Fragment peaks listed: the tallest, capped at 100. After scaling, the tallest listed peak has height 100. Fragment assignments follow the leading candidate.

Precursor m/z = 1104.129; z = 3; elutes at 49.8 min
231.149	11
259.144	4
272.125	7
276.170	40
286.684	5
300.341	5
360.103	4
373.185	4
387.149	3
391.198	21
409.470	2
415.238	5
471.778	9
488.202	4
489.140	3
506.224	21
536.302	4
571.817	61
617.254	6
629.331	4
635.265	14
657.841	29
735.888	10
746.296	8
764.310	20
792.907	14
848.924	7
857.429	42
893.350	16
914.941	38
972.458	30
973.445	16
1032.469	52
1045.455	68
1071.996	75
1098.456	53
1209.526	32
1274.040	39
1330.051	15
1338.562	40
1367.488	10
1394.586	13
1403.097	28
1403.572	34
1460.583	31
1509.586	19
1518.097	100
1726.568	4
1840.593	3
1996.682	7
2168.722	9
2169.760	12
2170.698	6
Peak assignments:
- 286.684: y4^2+
- 415.238: y6^2+ +QE
- 471.778: y7^2+ +L
- 536.302: y8^2+ +E
- 571.817: y9^2+ +A
- 629.331: y10^2+ +D
- 657.841: y11^2+ +G
- 735.888: y13^2+ +GV
- 792.907: y14^2+ +N
- 857.429: y15^2+ +E
- 914.941: y16^2+ +D
- 972.458: y17^2+ +D
- 1209.526: y21^2+
- 1274.040: y22^2+ +E
- 1338.562: y23^2+ +E
- 1403.097: y24^2+ +E
- 1460.583: y25^2+ +D
- 1518.097: y26^2+ +D
- 276.170: b2 +FK
- 391.198: b3 +D
- 506.224: b4 +D
- 635.265: b5 +E
- 764.310: b6 +E
- 893.350: b7 +E
- 1367.488: b11
- 1726.568: b14 +DDE
- 1840.593: b15 +N
- 1996.682: b17 +GV
- 848.924: y15-NH3^2+
- 1330.051: y23-NH3^2+
- 1509.586: y26-NH3^2+
- 259.144: b2-NH3
- 373.185: b3-H2O
- 617.254: b5-H2O
- 746.296: b6-H2O
- 1098.456: precursor-NH3^3+
- 272.125: internal VGD
- 360.103: internal DDE
- 488.202: internal KDDE
Shortlist:
1. FKDDEEEEDDDDDENGVGDAELQEQLRR (near certain, 99%)
Modified residues: none | Elemental formula: C132H200N38O62 | Theoretical neutral mass: 3309.3665 Da | Cleavages seen: 18 of 27 | From protein: Zinc finger CCHC domain-containing protein 8 (Zcchc8, Q9CYA6) | Order not fixed by the main ion series: F1-K2, E8-D11, G16-V17, Q23-E24, Q25-R28

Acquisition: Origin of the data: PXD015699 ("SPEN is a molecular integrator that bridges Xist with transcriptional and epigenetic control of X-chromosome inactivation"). The sample was prepared from Mus musculus. Digest: trypsin. The instrument in this experiment was Q Exactive HF-X; ions were fragmented by HCD.